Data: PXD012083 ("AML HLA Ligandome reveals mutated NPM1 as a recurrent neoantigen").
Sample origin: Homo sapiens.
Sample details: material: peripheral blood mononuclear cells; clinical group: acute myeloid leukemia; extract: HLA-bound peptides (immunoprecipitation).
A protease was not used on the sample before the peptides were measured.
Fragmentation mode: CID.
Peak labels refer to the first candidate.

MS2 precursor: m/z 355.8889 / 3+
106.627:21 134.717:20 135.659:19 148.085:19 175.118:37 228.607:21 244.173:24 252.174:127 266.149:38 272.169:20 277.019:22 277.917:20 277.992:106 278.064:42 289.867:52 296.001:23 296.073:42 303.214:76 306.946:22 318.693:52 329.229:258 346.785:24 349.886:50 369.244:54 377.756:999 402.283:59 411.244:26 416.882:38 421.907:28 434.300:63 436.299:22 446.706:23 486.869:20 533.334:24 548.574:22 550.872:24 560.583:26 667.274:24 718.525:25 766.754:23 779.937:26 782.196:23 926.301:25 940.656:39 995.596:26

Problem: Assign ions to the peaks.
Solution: 303.214 [y(2)]; 402.283 [y(3)]; 329.229 [y(5)^2]; 377.756 [y(6)^2]; 252.174 [y(6)^3]; 369.244 [y(6)-NH3^2]; 349.886 [p-H2O^3]; 533.334 [p^2]

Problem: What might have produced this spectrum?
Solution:
1. DPVPVRVRK | 0.95